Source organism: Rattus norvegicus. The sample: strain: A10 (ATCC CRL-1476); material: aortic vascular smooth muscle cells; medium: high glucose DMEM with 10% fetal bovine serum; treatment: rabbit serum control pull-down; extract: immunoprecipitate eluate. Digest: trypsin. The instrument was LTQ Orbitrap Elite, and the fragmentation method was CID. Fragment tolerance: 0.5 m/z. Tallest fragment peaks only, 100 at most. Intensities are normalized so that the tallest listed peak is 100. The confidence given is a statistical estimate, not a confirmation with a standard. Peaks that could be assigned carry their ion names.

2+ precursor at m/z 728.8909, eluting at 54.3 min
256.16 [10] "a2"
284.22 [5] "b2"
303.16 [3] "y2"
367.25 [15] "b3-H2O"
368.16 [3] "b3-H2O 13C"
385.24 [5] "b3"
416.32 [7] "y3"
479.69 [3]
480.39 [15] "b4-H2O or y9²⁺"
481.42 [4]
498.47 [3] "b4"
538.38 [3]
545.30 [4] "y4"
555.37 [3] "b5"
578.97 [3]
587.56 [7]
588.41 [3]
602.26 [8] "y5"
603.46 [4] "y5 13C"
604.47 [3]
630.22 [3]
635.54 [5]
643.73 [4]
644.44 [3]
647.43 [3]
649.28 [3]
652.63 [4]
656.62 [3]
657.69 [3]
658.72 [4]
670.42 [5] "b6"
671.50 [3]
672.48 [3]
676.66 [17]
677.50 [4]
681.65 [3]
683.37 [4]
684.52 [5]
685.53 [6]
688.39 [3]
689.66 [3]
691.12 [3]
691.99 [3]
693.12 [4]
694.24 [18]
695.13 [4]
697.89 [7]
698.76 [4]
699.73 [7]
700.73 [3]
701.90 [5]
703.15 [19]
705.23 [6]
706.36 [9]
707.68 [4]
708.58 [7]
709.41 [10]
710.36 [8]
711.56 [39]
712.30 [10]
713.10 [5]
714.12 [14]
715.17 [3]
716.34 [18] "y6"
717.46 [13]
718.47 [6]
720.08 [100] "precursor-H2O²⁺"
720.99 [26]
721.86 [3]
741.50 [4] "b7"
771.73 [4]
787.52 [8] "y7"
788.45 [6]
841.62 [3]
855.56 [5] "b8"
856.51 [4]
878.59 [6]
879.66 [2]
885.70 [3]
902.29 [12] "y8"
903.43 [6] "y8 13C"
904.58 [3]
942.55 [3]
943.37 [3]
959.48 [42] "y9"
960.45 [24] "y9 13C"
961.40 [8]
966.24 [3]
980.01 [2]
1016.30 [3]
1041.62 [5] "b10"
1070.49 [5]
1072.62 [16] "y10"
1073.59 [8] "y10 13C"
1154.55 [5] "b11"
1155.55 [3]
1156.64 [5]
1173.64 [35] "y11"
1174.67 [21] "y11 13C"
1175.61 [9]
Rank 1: (+57.02)-LLTIGDANGEIQR
Assignment confidence: 60%